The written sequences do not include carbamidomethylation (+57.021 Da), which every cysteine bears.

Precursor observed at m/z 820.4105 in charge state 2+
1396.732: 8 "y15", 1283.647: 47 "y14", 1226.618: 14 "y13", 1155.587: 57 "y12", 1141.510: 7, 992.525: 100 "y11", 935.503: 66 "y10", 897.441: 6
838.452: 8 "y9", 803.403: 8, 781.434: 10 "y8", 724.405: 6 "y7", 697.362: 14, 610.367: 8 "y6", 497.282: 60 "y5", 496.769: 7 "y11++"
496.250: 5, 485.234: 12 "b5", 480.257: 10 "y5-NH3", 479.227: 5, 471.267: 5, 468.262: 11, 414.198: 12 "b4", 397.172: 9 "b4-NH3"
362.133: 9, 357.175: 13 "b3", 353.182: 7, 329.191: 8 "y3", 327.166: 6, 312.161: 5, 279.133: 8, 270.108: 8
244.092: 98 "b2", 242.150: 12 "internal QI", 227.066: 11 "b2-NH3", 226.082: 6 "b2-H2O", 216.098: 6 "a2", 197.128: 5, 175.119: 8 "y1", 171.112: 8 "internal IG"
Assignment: DQIGAYGPGGNIPAGPR (very high, 99%)
Mods: none; Formula: C71H110N22O23; Precursor mass error: -3.0 ppm; Explained intensity: 85%; Bonds covered: 13 of 16; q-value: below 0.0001; Species: Ruegeria pomeroyi; Neutral mass: 1638.806 Da; Order taken from the database: D1-Q2, P13-A14, G15-P16
Apparently also in the isolation window: VLTALDEAEPEPQAR, charge 2, m/z 819.92; its peaks: 471.267 [y4], 697.362 [y6], 897.441 [y8], 1141.510 [y10]

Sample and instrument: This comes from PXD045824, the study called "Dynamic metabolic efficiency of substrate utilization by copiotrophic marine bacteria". Species in the dataset: Alteromonas macleodii and Ruegeria pomeroyi DSS-3. Experimental condition: strain: DSS-3; material: cells; medium: acetate. Proteolysis: trypsin. Mass spectrometer: Orbitrap Fusion.